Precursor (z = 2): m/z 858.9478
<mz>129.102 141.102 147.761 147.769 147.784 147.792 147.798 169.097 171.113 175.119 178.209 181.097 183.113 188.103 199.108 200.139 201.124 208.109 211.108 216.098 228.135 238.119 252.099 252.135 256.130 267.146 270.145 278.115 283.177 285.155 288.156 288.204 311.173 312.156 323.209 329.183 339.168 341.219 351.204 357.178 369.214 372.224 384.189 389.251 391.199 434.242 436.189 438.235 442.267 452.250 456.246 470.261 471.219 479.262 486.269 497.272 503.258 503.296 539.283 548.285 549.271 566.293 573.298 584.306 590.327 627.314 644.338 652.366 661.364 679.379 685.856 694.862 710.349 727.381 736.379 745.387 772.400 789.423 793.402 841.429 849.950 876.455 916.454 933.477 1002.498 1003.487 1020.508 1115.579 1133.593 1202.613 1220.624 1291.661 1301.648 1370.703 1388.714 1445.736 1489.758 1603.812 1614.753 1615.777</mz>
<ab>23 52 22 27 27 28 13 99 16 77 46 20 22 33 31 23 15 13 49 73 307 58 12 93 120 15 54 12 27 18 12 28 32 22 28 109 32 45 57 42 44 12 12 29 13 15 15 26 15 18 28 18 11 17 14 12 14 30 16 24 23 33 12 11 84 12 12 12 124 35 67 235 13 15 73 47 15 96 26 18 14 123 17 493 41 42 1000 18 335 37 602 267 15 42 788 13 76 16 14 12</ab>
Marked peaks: none made
Match: unknown

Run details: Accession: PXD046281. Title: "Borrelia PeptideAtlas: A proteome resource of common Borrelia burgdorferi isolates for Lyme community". Sample from Borreliella burgdorferi. Sample details: run type: fraction series; strain: B31-5A4; extract: total proteome, high pH reversed-phase fractionation; fraction: fraction 2.